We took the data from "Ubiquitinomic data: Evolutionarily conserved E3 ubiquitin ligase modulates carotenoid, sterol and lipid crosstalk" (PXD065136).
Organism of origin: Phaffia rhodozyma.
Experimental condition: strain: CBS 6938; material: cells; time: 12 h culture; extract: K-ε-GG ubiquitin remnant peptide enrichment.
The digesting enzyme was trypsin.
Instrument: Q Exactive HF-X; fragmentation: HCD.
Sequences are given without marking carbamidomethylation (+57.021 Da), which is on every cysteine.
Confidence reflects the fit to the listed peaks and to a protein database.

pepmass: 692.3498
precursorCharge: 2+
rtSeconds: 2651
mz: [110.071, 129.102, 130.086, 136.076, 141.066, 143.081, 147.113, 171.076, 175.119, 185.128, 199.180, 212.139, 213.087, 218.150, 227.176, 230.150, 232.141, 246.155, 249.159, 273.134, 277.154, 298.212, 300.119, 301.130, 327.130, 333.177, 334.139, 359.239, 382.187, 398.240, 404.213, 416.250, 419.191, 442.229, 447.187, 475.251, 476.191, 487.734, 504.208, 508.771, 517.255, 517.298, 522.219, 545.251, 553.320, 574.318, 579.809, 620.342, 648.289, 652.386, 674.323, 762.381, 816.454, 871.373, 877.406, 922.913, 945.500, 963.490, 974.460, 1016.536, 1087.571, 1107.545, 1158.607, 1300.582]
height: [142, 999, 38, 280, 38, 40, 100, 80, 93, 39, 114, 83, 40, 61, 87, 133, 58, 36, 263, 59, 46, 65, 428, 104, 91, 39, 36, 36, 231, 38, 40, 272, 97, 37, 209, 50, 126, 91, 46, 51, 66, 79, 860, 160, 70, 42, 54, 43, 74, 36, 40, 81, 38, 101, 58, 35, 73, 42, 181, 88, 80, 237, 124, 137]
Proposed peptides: {"LYGSTNQMQTIK": "90%"}
PTMs: none | Formula: C59H98N16O20S | Calculated mass: 1382.6864 Da | Matched intensity: 27% | Backbone bonds with an ion: 4 of 11 | Neutral mass: 1382.685 Da | Order not shown by the fragments: L1-Y2, G3-S4, T5-Q7, M8-I11
Fragment assignments: 147.11 [y1 +K], 620.34 [y5], 963.49 [y8 +TNQ], 1107.55 [y10 +GS], 277.15 [b2 +LY], 129.10 [y1-H2O], 130.09 [y1-NH3], 517.26 [y9-NH3(2+)], 249.16 [a2], 136.08 [imm. Y]